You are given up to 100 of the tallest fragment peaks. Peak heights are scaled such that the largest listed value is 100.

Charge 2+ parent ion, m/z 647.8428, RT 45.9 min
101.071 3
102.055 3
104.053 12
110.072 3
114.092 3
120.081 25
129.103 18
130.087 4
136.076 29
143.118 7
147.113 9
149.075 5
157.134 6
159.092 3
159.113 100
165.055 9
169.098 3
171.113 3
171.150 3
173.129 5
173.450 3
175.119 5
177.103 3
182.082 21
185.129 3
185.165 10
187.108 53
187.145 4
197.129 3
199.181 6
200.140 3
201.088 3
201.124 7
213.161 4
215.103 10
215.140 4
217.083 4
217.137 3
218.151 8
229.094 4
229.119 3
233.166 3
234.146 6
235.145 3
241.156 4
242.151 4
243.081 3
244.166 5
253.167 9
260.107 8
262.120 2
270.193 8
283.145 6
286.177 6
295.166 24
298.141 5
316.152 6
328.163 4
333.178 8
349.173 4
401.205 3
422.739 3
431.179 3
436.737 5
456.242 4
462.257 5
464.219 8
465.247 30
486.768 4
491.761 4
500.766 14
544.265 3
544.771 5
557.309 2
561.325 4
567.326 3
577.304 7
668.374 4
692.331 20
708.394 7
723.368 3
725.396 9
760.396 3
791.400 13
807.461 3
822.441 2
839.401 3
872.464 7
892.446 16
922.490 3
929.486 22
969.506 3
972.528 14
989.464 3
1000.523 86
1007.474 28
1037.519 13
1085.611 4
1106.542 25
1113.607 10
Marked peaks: 182.082 (y(1)), 295.166 (y(2)), 270.193 (b(2)), 567.326 (b(5)), 668.374 (b(6)), 725.396 (b(7)), 872.464 (b(8)), 436.737 (b(8)++), 929.486 (b(9)), 465.247 (b(9)++), 1000.523 (b(10)), 500.766 (b(10)++), 1113.607 (b(11)), 557.309 (b(11)++), 253.167 (b(2)-NH3), 456.242 (b(9)-H2O++), 491.761 (b(10)-H2O++), 972.528 (a(10)), 1085.611 (a(11)), 242.151 (GAI internal), 262.120 (GFG internal), 298.141 (PEA internal), 102.055 (imm. E), 120.081 (imm. F), 136.076 (imm. Y)
First choice: IRPEATGFGAIY
Reliability: 45%
Competing matches: IRPEATGFGALY (45%); LRPEATGFGALY (10%)
The I/L forms fit the peaks equally well.

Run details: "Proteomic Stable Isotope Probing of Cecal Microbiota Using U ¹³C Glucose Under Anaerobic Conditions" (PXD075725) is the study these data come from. Proteomic stable isotope probing was used to identify active members of mouse cecal microbiota that assimilate carbon from glucose. Cecal microbiota were incubated anaerobically in deoxygenated M9 medium with 100% U-13C glucose, and proteins were analysed by metaproteomics to measure 13C incorporation. The proteins underwent trypsin digestion. Note that the data were acquired on Orbitrap Fusion Lumos with HCD fragmentation.